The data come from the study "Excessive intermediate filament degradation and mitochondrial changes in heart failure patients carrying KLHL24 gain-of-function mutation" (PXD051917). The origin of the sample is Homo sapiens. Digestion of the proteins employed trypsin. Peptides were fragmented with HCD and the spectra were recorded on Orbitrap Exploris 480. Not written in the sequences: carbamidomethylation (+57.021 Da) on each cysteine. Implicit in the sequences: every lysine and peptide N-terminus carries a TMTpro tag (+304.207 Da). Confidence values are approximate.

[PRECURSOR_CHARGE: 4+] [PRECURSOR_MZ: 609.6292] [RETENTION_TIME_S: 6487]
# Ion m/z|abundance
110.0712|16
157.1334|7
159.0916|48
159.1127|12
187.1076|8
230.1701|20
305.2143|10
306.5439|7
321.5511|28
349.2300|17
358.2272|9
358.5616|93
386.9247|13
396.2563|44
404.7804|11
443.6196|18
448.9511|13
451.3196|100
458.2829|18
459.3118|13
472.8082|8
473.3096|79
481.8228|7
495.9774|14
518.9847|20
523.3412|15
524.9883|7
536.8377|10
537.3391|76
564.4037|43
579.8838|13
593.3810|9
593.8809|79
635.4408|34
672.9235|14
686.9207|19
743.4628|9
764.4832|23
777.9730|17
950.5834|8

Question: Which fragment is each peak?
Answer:
  451.3196 y(1)+ +K
  564.4037 y(2)+ +L
  635.4408 y(3)+ +A
  764.4832 y(4)+ +E
  950.5834 y(6)+ +SV
  404.7804 b(2)++ +KA
  473.3096 b(3)++ +H
  537.3391 b(4)++ +Q
  358.5616 b(4)+++
  593.8809 b(5)++ +L
  396.2563 b(5)+++
  686.9207 b(6)++ +W
  458.2829 b(6)+++
  743.4628 b(7)++ +L
  495.9774 b(7)+++
  524.9883 b(8)+++ +S
  777.9730 b(8)-H2O++
  159.1127 SV-CO internal
  187.1076 SV internal
  110.0712 immonium H
  159.0916 immonium W
  305.2143 intact tag

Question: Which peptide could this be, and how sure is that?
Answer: KAHQLWLSVEALK
Chance of being right: 99%
Other possibilities: none found